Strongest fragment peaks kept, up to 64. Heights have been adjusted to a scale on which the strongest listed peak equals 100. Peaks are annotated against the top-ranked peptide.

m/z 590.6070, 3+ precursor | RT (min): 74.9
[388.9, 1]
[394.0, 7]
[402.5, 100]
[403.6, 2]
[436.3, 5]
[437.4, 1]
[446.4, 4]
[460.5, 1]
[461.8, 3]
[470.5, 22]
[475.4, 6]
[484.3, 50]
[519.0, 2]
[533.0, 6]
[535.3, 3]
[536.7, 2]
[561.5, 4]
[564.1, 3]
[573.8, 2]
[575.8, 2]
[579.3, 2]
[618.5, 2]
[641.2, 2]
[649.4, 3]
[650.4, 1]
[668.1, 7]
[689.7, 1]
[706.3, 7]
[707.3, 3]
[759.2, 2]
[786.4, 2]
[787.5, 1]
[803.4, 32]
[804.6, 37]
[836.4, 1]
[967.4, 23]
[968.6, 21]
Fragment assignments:
| m/z | ion |
|---|---|
| 402.5 | y7++ |
| 436.3 | y3+ |
| 437.4 | y3+ isotope |
| 533.0 | b9++ |
| 535.3 | y4+ |
| 618.5 | b11++ |
| 641.2 | b6+ |
| 649.4 | y5+ |
| 650.4 | y5+ isotope |
| 668.1 | b12++ |
| 706.3 | y6+ |
| 707.3 | y6+ isotope |
| 803.4 | y7+ |
| 967.4 | b8+ |
Best candidate: SGHEVMYYPGNVNFR
Estimated confidence: almost certain, 99%
Modified residues: none
Backbone bonds with an ion: 6 of 14
Protein: Cobalamin synthesis protein P47K (PAPYR_6463, A0ABQ8UME8)
Stretches of unproven order: S1-M6, N13-R15

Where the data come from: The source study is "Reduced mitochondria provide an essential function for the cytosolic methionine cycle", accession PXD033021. This sample is of Paratrimastix pyriformis origin. Proteins were subjected to digestion with trypsin. The measurements used Orbitrap Fusion as the mass spectrometer and CID for fragmentation. Fragment tolerance: 0.5 m/z.